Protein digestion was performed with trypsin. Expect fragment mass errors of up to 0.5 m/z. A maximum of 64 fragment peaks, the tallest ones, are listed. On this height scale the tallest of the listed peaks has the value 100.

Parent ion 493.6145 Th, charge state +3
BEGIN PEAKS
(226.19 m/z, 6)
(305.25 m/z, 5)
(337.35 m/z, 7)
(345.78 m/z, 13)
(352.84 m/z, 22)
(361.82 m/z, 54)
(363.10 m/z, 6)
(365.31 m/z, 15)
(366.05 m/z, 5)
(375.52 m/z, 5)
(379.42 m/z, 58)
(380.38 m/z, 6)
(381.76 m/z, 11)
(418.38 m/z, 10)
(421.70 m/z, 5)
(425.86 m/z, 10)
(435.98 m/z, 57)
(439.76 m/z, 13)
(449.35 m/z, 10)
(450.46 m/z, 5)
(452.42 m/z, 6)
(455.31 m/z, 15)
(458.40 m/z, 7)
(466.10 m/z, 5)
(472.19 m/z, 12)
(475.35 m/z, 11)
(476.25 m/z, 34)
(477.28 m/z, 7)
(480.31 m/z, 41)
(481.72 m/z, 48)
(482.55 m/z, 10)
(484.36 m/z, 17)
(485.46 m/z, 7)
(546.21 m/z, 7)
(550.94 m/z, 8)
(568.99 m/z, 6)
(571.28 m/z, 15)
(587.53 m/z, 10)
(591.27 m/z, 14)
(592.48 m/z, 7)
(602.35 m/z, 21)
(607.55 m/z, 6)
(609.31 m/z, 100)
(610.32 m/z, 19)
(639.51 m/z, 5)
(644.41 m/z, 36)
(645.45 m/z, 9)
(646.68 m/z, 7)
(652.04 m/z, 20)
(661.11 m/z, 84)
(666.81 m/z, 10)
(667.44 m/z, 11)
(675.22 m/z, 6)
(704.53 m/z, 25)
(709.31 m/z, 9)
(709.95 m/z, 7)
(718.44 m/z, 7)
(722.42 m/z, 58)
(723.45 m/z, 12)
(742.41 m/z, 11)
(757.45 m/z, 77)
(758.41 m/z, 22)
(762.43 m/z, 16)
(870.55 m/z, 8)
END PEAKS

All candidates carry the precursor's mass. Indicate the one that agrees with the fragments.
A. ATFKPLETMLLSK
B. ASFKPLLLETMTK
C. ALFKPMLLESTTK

Option B: ASFKPLLLETMTK. Count the b and y ions that match: 3 for A, 16 for B and 3 for C.

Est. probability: 0.99
Explained peaks: y4 = 480.31, y5 +E = 609.31, y5^2 = 305.25, y6 +L = 722.42, y6^2 = 361.82, y7^2 +L = 418.38, y10^2 +KPL = 587.53, y11^2 +F = 661.11, y12^2 +S = 704.53, b6 = 644.41, b7 +L = 757.45, b7^2 = 379.42, b8 +L = 870.55, b8^2 = 435.98, b10^2 +ET = 550.94, b12^2 +MT = 666.81, y5-H2O = 591.27, y6-H2O^2 = 352.84, y11-H2O^2 = 652.04, y5 isotope = 610.32, b6 isotope = 645.45, y6 isotope = 723.45, b7 isotope = 758.41